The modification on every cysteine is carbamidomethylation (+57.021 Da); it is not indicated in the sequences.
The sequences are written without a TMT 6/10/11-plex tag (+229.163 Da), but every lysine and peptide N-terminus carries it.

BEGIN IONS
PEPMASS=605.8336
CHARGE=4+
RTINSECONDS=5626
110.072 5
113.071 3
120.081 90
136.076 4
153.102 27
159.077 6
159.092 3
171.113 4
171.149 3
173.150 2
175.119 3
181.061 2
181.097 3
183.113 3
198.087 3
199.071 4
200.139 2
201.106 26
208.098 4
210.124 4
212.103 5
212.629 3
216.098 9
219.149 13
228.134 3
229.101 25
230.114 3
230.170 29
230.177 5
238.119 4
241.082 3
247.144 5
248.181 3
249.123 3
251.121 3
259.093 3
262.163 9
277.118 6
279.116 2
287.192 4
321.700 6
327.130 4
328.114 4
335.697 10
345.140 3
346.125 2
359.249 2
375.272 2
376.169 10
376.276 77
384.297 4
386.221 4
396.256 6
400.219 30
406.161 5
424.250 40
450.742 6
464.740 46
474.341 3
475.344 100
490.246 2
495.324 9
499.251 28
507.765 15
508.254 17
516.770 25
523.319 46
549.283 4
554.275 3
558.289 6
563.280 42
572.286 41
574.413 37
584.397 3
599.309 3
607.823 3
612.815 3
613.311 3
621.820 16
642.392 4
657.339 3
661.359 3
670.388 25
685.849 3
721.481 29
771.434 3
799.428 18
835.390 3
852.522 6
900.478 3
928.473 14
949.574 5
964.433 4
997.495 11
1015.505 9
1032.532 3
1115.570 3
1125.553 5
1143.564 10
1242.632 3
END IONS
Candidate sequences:
1) GHVFEESQVAGTPMFVVK [almost certain]
Modifications: only the fixed ones | Formula: C105[13C]8H176N24[15N]2O30S | Bonds covered: 17 of 17 | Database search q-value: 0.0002
Fragment annotation: y2 475.344, imm. F 120.081, y1 376.276, b3 523.319, b6^2 464.740, b8-H2O^2 563.280, b8^2 572.286, b2 424.250, y3 574.413, b5^2 400.219, intact tag 230.170, y4 721.481, b7-H2O^2 499.251, PM-CO internal 201.106, PM internal 229.101, b4 670.388, b5 799.428, b7^2 508.254, b9^2 621.820, b6 928.473, VF-CO internal 219.149, b7-H2O 997.495, b4^2 335.697, b8 1143.564, PMF internal 376.169, SQ internal 216.098, a3 495.324, b7 1015.505, b3^2 262.163, y5 852.522, FE internal 277.118, a2 396.256, GT internal 159.077, AGT-H2O internal 212.103, imm. H 110.072, FEE internal 406.161, b8-H2O 1125.553, y6 949.574, VF internal 247.144, VA internal 171.113, ESQ-H2O internal 327.130, b1 287.192, EES-H2O internal 328.114, a4 642.392, a5 771.434, b9 1242.632, b10^2 657.339, MF-CO internal 251.121, EE internal 259.093, b2^2 212.629, SQ-H2O internal 198.087, QV internal 228.134, b11^2 685.849, ESQ internal 345.140, AGT internal 230.114, a6 900.478, b9-NH3^2 613.311, a8 1115.570, b9-H2O^2 612.815, FE-CO internal 249.123, EE-H2O internal 241.082, MF internal 279.116, y1-NH3 359.249, QV-CO internal 200.139, EES internal 346.125

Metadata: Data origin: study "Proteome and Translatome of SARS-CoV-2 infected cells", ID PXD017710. organism=Homo sapiens. Recorded for this sample: run type: fraction series; material: cells; fraction: 5. Digestion: trypsin. Instrument and fragmentation method: Q Exactive HF, HCD.